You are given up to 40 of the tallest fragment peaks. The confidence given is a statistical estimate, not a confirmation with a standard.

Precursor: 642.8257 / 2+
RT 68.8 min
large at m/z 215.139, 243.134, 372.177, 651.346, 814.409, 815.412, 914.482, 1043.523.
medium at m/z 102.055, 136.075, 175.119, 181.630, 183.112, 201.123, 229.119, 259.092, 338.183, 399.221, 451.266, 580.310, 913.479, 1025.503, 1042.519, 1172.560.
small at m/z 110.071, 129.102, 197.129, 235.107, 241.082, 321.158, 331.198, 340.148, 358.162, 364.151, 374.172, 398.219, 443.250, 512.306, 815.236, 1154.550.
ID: LEEVYAEIYR (prob. 0.99)
Mods: none
Chemical formula: C59H89N13O19
Monoisotopic mass: 1283.6398 Da
Bond coverage: 8 of 9
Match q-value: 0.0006
Observed mass: 1283.637 Da
Peak identities:
ion	m/z
immonium E	102.06
immonium Y	136.08
y1	175.12
internal EV-CO	201.12
a2	215.14
internal EV	229.12
internal YA	235.11
internal EE-H2O	241.08
b2	243.13
internal EE	259.09
y2-NH3	321.16
y2	338.18
internal EEV-H2O	340.15
internal EEV	358.16
internal YAE	364.15
b3	372.18
y3	451.27
y4	580.31
y5	651.35
y6	814.41
y7	913.48
y8-NH3	1025.50
y8	1042.52

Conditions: Taxon: Arabidopsis thaliana. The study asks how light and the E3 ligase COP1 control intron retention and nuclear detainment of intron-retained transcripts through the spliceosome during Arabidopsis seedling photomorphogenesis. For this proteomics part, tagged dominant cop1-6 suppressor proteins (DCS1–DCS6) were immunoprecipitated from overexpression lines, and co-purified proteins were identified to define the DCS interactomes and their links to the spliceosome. Experimental condition: genotype: DCS3 overexpression (HA tag); treatment: immunoprecipitation bait DCS3 (HA tag). The digest was prepared with trypsin. Tandem mass spectra were obtained on Orbitrap Fusion by means of HCD fragmentation.